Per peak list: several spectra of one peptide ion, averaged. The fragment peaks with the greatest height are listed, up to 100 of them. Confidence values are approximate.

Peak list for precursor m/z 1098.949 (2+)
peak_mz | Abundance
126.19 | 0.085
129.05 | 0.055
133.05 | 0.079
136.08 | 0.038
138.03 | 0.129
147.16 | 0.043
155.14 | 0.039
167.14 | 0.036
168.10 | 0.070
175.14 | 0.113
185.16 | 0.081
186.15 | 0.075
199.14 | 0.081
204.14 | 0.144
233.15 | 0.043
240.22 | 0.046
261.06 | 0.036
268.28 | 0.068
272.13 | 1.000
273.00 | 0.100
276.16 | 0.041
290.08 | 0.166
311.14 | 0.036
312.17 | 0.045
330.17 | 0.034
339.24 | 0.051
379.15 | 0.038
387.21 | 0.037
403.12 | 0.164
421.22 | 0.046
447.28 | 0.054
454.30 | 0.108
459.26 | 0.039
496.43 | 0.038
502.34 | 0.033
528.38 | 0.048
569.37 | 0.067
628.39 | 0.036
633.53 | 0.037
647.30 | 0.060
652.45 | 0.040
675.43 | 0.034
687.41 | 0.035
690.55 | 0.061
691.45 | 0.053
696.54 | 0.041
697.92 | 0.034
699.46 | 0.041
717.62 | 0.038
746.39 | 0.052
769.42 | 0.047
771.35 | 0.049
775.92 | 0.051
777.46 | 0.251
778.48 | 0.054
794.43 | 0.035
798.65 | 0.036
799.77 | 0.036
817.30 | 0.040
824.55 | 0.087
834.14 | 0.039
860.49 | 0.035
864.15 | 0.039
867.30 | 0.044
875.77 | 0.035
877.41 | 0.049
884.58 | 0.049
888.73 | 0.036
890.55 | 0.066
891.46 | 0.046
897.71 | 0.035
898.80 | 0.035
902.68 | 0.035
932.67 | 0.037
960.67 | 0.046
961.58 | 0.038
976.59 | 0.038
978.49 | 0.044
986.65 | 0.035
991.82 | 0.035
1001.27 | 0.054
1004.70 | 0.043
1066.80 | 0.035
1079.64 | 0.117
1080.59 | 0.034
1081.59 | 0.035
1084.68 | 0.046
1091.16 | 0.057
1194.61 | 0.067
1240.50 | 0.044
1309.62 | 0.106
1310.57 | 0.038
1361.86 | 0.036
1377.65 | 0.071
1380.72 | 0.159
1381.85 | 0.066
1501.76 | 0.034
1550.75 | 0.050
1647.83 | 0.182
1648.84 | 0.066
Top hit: EMC(cam)EPGLADDTTMVEMDPR, 0.99
Formula: C87H141N23O35S4
Explained intensity: 37%
Bond coverage: 13 of 18
Order not fixed by the main ion series: E1-M2, P5-L7, V14-M16
Ions assigned: 175.14 -> y1; 272.13 -> y2; 387.21 -> y3; 746.39 -> y6; 877.41 -> y7; 978.49 -> y8; 1079.64 -> y9; 1194.61 -> y10; 1309.62 -> y11; 1380.72 -> y12; 1647.83 -> y15; 824.55 -> y15²⁺; 261.06 -> b2; 421.22 -> b3; 817.30 -> b7; 403.12 -> b3-H2O; 233.15 -> a2; 1080.59 -> y9 13C; 1310.57 -> y11 13C; 1381.85 -> y12 13C; 1648.84 -> y15 13C

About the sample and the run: Derived from Zea mays. Tandem mass spectra were obtained by HCD. Fragment tolerance: 0.5 m/z.